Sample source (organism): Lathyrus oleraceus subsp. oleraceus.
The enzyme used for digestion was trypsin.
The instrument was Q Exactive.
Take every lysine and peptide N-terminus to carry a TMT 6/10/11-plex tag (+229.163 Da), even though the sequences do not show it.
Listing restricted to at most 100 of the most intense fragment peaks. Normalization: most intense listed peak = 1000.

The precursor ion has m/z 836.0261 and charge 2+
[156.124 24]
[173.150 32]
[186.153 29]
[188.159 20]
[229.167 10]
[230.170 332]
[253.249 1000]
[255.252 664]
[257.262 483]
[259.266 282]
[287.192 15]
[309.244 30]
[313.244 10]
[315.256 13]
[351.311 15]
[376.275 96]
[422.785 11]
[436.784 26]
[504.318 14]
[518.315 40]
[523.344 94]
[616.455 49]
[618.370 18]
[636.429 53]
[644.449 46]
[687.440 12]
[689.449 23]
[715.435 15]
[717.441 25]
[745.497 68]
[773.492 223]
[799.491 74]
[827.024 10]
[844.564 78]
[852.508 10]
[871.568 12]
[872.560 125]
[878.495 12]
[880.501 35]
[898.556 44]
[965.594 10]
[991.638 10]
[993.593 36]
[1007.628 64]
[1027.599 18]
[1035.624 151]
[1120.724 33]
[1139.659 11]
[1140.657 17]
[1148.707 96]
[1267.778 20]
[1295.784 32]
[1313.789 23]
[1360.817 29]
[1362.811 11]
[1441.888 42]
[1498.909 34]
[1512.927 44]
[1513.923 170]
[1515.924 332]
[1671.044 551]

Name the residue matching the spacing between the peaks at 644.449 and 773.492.
Difference 129.043, in line with glutamate (E) (residue mass 129.043).

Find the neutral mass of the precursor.
1670.038 Da, from (m/z − 1.00728) × 2.

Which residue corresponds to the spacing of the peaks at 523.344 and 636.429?
The gap is 113.085, which matches leucine or isoleucine (L/I), residue mass 113.084.

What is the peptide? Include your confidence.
{"GKEVYLFK": "99%"}

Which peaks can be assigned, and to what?
376.28 = y(1) | 523.34 = y(2) | 636.43 = y(3) | 799.49 = y(4) | 898.56 = y(5) | 1027.60 = y(6) | 287.19 = b(1) | 644.45 = b(2) | 773.49 = b(3) | 872.56 = b(4) | 436.78 = b(4)++ | 1035.62 = b(5) | 518.32 = b(5)++ | 1148.71 = b(6) | 1295.78 = b(7) | 616.46 = a(2) | 745.50 = a(3) | 844.56 = a(4) | 1007.63 = a(5) | 1267.78 = a(7) | 827.02 = precursor-H2O++ | 1671.04 = precursor | 230.17 = whole tag

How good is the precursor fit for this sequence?
Calculated m/z: 836.0261; error: 0.0 ppm.

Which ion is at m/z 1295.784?
What appears at m/z 1295.784 is b(7), namely the first 7 residues (GKEVYLF), charge 1+.